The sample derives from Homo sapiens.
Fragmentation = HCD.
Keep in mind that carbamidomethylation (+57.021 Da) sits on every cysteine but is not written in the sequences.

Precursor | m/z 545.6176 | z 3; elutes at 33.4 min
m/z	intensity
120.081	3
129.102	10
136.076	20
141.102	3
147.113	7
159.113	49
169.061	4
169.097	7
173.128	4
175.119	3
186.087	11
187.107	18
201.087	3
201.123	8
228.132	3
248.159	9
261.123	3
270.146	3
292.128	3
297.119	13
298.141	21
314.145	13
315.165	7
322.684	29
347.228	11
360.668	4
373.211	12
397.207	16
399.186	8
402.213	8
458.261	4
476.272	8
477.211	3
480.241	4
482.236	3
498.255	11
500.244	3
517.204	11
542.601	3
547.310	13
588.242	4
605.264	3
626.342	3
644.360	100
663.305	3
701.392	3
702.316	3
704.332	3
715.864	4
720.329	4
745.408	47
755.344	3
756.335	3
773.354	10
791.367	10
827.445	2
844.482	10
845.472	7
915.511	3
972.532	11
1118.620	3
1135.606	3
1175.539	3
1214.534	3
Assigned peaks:
147.113	y1 +K
248.159	y2 +T
347.228	y3 +V
476.272	y4 +E
547.310	y5 +A
644.360	y6 +P
322.684	y6++
745.408	y7 +T
373.211	y7++
844.482	y8 +V
915.511	y9 +A
458.261	y9++
972.532	y10 +G
1135.606	y11 +Y
187.107	b2 +SV
315.165	b3 +Q
500.244	b5 +GQ
663.305	b6 +Y
720.329	b7 +G
791.367	b8 +A
129.102	y1-H2O
626.342	y6-H2O
827.445	y8-NH3
715.864	y14-H2O++
169.097	b2-H2O
298.141	b3-NH3
482.236	b5-H2O
702.316	b7-H2O
773.354	b8-H2O
159.113	a2
173.128	internal VT-CO
186.087	internal QG
201.087	internal AE
201.123	internal VT
228.132	internal VQ
270.146	internal TPA
292.128	internal QY
314.145	internal QGQ
397.207	internal PAEV
399.186	internal TPAE
477.211	internal QGQY
498.255	internal PAEVT
136.076	Y immonium
ID: SVQGQYGAVTPAEVTK
Probability: 99%
Calculated monoisotopic mass: 1633.8312 Da | Organism: Homo sapiens | Precursor neutral mass: 1633.831 Da | Order taken from the database: S1-V2, G4-Q5